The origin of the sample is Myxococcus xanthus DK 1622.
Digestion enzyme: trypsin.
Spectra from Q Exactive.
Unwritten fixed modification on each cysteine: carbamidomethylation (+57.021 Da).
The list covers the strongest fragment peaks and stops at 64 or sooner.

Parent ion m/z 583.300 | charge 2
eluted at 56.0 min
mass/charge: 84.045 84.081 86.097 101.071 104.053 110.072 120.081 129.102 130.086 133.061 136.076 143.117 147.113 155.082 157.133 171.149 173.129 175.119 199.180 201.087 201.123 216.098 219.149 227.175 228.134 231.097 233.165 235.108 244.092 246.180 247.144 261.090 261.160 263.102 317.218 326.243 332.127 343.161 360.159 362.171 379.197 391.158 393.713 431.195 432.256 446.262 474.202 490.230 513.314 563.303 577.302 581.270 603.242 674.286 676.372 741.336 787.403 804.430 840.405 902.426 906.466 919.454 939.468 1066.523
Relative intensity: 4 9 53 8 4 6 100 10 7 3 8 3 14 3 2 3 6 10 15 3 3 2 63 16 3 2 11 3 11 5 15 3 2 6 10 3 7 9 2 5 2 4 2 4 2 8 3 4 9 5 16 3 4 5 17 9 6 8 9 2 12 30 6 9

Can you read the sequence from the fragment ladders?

Precursor m/z = 583.300, charge = 2+, neutral mass = 1164.585 Da.

From a start of water plus a proton (19.018), the y ions read from the C-terminal end:
y1 147.113: +128.095 = K
y2 246.180: +99.067 = V
y3 317.218: +71.038 = A
y4 446.262: +129.044 = E
y5 577.302: +131.040 = M
y6 676.372: +99.070 = V
y7 804.430: +128.058 = Q
y8 919.454: +115.024 = D
y9 1066.523: +147.069 = F
From the last y ion up to MH+: 99.07 = V

b series (read from the N-terminus; start 1.007, a proton):
b2 247.144: +246.137 = perhaps F + V (order unknown)
b3 362.171: +115.027 = D
b4 490.230: +128.059 = Q

matched_peptide = VFDQVMEAVK; calculated_mass = 1164.585 Da.

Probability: 0.99
Matched peaks: imm. E-H2O = 84.05, imm. K-NH3 = 84.08, imm. Q = 101.07, imm. M = 104.05, imm. F = 120.08, y1-H2O+ = 129.10, y1-NH3+ = 130.09, y1+ = 147.11, int(EA) = 201.09, int(DQ-CO) = 216.10, a2+ = 219.15, int(QV) = 228.13, int(FD-CO) = 235.11, int(DQ) = 244.09, y2+ = 246.18, b2+ = 247.14, int(ME) = 261.09, int(FD) = 263.10, y3+ = 317.22, int(MEA) = 332.13, int(DQV) = 343.16, int(VME) = 360.16, b3+ = 362.17, int(FDQ) = 391.16, y7-H2O++ = 393.71, int(VMEA) = 431.20, y4+ = 446.26, int(DQVM) = 474.20, b4+ = 490.23, y5+ = 577.30, y6+ = 676.37, y7-NH3+ = 787.40, y7+ = 804.43, y8-NH3+ = 902.43, y8+ = 919.45, y9+ = 1066.52
Probably mixed in: ILVVGAYGMSR/2 at m/z 583.32, with y1+ = 175.12, b2+ = 227.18, b3+ = 326.24, y7+ = 741.34, y8+ = 840.41, y9+ = 939.47